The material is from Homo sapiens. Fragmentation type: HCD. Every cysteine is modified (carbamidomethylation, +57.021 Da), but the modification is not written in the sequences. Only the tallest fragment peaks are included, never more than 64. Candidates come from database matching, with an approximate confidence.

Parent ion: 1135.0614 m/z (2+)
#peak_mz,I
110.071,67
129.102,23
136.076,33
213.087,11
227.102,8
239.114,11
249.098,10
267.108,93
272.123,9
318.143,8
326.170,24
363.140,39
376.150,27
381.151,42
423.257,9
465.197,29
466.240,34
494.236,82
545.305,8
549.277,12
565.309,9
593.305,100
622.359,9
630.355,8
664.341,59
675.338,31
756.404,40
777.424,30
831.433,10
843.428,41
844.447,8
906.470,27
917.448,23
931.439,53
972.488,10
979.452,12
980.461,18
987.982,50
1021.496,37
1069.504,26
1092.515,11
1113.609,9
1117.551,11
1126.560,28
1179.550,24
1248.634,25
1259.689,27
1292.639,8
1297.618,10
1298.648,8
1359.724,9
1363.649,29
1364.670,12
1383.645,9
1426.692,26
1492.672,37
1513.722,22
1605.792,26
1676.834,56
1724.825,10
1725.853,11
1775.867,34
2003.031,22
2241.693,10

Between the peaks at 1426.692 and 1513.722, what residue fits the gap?
Peak-to-peak difference 87.030; matches serine (S), residue mass 87.032.

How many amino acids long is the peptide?
Length: 19 residues.

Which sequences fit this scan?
{"HENIVALEDIYESPNHLYL": "99%"}

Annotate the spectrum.
| m/z | ion |
|---|---|
| 110.071 | immonium H |
| 136.076 | immonium Y |
| 239.114 | a2 |
| 249.098 | b2-H2O |
| 267.108 | b2 |
| 363.140 | b3-H2O |
| 381.151 | b3 |
| 466.240 | a4 |
| 494.236 | b4 |
| 545.305 | y4 |
| 565.309 | a5 |
| 593.305 | b5 |
| 664.341 | b6 |
| 756.404 | y6 |
| 777.424 | b7 |
| 843.428 | y7 |
| 906.470 | b8 |
| 931.439 | b16++ |
| 972.488 | y8 |
| 979.452 | b17-NH3++ |
| 987.982 | b17++ |
| 1021.496 | b9 |
| 1069.504 | b18++ |
| 1117.551 | b10-NH3 |
| 1126.560 | p-NH3++ |
| 1248.634 | y10 |
| 1297.618 | b11 |
| 1363.649 | y11 |
| 1426.692 | b12 |
| 1492.672 | y12 |
| 1513.722 | b13 |
| 1605.792 | y13 |
| 1676.834 | y14 |
| 1724.825 | b15 |
| 1775.867 | y15 |
| 2003.031 | y17 |

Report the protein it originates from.
Calcium/calmodulin-dependent protein kinase type 1D (CAMK1D, Q8IU85), residues 78 to 96.

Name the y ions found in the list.
y4, y6, y7, y8, y10, y11, y12, y13, y14, y15 and y17.